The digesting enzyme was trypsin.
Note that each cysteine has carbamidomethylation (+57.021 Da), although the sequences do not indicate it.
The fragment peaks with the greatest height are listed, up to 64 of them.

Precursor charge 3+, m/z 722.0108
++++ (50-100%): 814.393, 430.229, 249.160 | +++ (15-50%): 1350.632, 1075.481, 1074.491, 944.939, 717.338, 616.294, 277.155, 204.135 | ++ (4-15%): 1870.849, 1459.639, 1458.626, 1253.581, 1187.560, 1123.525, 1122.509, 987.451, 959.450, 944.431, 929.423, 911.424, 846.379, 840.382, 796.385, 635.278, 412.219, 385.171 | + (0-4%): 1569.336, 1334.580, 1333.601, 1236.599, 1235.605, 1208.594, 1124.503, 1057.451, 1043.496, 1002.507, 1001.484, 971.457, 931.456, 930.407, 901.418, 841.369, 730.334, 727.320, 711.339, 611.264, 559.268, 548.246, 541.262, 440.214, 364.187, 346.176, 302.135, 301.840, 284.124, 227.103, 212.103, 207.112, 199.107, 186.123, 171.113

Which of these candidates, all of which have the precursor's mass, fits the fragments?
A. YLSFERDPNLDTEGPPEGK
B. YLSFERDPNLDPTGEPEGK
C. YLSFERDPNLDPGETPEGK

B, namely YLSFERDPNLDPTGEPEGK. Totals of matched b and y ions: 13 for A, 16 for B and 14 for C.

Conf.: 99%
Peak annotations: 204.135 y2, 430.229 y4, 559.268 y5, 616.294 y6, 717.338 y7, 814.393 y8, 929.423 y9, 1253.581 y12, 944.431 y17++, 277.155 b2, 364.187 b3, 796.385 b6, 911.424 b7, 1122.509 b9, 1235.605 b10, 1350.632 b11, 186.123 y2-H2O, 412.219 y4-H2O, 541.262 y5-H2O, 1870.849 y17-NH3, 346.176 b3-H2O, 1333.601 b11-NH3, 249.160 a2, 171.113 internal PT-CO, 199.107 internal PT, 212.103 internal PN, 227.103 internal EP, 284.124 internal GEP, 385.171 internal PTGE, 440.214 internal DPNL, 548.246 internal FERD, 611.264 internal PTGEPE